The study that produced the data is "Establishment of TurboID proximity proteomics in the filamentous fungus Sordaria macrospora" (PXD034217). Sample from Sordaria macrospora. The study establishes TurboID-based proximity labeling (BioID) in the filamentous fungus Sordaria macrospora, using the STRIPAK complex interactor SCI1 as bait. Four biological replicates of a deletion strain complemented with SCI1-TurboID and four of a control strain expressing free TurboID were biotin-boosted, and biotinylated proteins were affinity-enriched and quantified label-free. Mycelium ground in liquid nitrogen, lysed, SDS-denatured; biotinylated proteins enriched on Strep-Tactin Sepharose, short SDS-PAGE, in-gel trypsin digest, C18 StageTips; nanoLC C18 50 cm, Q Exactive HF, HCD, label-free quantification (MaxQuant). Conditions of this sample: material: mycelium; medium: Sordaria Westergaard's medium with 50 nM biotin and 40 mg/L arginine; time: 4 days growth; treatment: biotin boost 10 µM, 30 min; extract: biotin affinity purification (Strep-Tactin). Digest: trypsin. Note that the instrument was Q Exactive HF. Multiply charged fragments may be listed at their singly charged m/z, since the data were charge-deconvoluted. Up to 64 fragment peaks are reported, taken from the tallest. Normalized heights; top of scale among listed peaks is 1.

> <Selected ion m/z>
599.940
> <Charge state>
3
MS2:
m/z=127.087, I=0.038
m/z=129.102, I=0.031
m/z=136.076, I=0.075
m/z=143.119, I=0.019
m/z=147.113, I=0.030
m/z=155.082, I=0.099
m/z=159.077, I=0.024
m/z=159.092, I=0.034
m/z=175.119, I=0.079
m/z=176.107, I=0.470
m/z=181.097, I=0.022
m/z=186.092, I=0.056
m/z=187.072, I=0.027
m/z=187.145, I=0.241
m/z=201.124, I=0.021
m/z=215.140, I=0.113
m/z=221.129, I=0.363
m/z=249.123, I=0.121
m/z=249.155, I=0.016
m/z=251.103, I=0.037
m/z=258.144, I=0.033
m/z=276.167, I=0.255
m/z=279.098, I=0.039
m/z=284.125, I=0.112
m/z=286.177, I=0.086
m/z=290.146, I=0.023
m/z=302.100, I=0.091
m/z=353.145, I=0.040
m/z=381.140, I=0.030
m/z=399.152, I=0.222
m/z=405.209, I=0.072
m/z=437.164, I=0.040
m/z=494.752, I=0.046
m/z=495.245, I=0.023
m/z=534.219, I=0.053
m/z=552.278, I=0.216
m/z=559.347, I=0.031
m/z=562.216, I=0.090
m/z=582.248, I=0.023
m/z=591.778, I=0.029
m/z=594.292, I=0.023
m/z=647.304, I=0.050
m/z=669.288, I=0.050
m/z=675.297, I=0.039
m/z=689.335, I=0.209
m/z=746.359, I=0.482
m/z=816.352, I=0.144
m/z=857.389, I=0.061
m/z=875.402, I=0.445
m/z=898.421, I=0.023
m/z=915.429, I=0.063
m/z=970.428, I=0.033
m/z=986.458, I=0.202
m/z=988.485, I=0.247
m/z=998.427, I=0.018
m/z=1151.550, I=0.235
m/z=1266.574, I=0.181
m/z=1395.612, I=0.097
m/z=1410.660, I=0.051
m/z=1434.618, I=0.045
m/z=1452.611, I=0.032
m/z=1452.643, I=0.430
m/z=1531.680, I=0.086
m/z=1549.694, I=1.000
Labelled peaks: 175.119 [y(1) +R], 276.167 [y(2) +T], 405.209 [y(3) +E], 552.278 [y(4) +F], 689.335 [y(5) +H], 746.359 [y(6) +G], 875.402 [y(7) +E], 988.485 [y(8) +L], 494.752 [y(8)^2], 1151.550 [y(9) +Y], 1266.574 [y(10) +D], 1395.612 [y(11) +E], 1452.643 [y(12) +G], 1549.694 [y(13) +P], 249.123 [b(2) +FT], 857.389 [y(7)-H2O], 1434.618 [y(12)-H2O], 1531.680 [y(13)-H2O], 221.129 [a(2)], 127.087 [PG-CO internal], 155.082 [PG internal], 159.077 [GE-CO internal], 187.072 [GE internal], 251.103 [DY-CO internal], 279.098 [DY internal], 284.125 [PGE internal], 302.100 [GED internal], 399.152 [PGED internal], 562.216 [PGEDY internal], 675.297 [PGEDYL internal], 136.076 [imm. Y]
Possible peptides: {"FTPGEDYLEGHFETR": "very high"}
Mods: none | Calculated mass: 1796.8006 Da | Intensity explained: 72% | Bond coverage: 13 of 14 | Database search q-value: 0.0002 | Protein match: Methyltransferase domain-containing protein (SMACR_09004, A0A8S8ZZT5) | Position in protein: 268-282 | Precursor neutral mass: 1796.798 Da | Order not shown by the fragments: F1-T2